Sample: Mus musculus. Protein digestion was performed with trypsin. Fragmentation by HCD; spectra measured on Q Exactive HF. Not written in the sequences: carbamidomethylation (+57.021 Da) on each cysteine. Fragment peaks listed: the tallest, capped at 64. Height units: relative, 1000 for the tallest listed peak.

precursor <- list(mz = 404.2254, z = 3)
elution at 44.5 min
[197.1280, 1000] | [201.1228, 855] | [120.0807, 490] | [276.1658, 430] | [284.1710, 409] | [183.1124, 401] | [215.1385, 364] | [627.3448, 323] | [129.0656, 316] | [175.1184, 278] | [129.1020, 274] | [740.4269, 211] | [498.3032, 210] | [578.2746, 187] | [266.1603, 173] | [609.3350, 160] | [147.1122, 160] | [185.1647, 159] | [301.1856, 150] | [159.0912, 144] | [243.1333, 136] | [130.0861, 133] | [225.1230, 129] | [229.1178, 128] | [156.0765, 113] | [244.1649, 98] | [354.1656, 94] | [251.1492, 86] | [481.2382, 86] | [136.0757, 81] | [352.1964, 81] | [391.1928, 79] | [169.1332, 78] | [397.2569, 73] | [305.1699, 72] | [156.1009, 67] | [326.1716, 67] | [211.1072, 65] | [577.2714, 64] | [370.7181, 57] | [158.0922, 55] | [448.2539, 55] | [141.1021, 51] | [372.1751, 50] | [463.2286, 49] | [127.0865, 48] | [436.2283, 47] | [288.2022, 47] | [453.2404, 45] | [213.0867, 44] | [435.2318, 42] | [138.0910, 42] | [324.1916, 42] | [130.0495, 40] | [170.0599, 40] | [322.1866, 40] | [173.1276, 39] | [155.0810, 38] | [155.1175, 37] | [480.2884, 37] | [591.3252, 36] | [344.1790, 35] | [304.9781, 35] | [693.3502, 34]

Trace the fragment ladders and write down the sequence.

Precursor at m/z 404.2254 and 3+, hence neutral mass 1209.654 Da.

y ladder, read from the C-terminal end, beginning with water plus a proton (19.018):
y1 147.1122: +128.0944 = K
y2 284.1710: +137.0588 = H
y3 397.2569: +113.0859 = L/I
y4 498.3032: +101.0463 = T
y5 627.3448: +129.0416 = E
y6 740.4269: +113.0821 = L/I
How far from the last y ion to MH+? 470.23 = residues not identified by this step

Reading the b ions from the N-terminus, with a proton (1.007) as the start:
b2 243.1333: +242.1260 = a mass that would fit E + L/I, or K + N
b3 372.1751: +129.0418 = E

The complement of y 740.4269 lies 99.07 from b 372.1751: V

So far the sequence reads [242.1260 Da]EVLETLHK, with masses in place of the unread parts. Any L could be I.

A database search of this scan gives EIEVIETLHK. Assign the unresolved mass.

- EI: calculated 242.127, observed 242.1260
The whole peptide comes to 1209.661 Da, against 1209.654 measured.

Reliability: confident
Fragment assignments: 129.1020 -> y_1-H2O | 130.0861 -> y_1-NH3 | 147.1122 -> y_1 | 215.1385 -> a_2 | 225.1230 -> b_2-H2O | 243.1333 -> b_2 | 266.1603 -> y_2-H2O | 284.1710 -> y_2 | 305.1699 -> y_5-H2O²⁺ | 344.1790 -> a_3 | 352.1964 -> int TLH | 354.1656 -> b_3-H2O | 370.7181 -> y_6²⁺ | 372.1751 -> b_3 | 397.2569 -> y_3 | 480.2884 -> y_4-H2O | 481.2382 -> int ETLH | 498.3032 -> y_4 | 609.3350 -> y_5-H2O | 627.3448 -> y_5 | 740.4269 -> y_6